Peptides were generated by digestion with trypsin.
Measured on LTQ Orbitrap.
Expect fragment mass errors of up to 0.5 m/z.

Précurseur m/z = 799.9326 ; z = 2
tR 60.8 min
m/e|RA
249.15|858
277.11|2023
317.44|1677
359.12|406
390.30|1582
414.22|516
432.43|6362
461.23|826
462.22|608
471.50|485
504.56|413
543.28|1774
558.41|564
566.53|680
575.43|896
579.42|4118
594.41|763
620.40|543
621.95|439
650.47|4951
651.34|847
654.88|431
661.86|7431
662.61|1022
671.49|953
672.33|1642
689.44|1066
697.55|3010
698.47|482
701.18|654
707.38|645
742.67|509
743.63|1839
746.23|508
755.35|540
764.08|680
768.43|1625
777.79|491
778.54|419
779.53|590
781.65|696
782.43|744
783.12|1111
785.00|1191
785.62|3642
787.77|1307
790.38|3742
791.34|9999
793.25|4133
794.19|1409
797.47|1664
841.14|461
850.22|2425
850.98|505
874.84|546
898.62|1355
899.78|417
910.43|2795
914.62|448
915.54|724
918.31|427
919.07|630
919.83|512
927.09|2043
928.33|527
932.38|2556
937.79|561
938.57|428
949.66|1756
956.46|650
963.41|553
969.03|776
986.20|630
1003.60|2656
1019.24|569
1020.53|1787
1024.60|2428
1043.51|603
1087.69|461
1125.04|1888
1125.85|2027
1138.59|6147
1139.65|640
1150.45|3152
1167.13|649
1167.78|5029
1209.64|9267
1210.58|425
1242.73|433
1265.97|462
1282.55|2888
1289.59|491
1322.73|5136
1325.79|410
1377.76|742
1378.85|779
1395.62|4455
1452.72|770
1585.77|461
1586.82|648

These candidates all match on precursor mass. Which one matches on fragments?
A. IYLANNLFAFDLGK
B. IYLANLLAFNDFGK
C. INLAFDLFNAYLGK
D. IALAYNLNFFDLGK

A, IYLANNLFAFDLGK.

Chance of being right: 0.99
Ions assigned:
- 249.15: a2
- 277.11: b2
- 317.44: y3
- 390.30: b3
- 414.22: y4-H2O
- 432.43: y4
- 461.23: b4
- 558.41: b5-NH3
- 575.43: b5
- 579.42: y5
- 650.47: y6
- 651.34: y6 isotope
- 661.86: y12++
- 671.49: b6-H2O
- 672.33: b6-NH3
- 689.44: b6
- 743.63: y13++
- 779.53: y7-H2O
- 791.34: prec-H2O++
- 797.47: y7
- 910.43: y8
- 932.38: b8-NH3
- 949.66: b8
- 1003.60: b9-NH3
- 1020.53: b9
- 1024.60: y9
- 1138.59: y10
- 1167.78: b10
- 1209.64: y11
- 1210.58: y11 isotope
- 1282.55: b11
- 1322.73: y12
- 1377.76: b12-H2O
- 1378.85: b12-NH3
- 1395.62: b12
- 1452.72: b13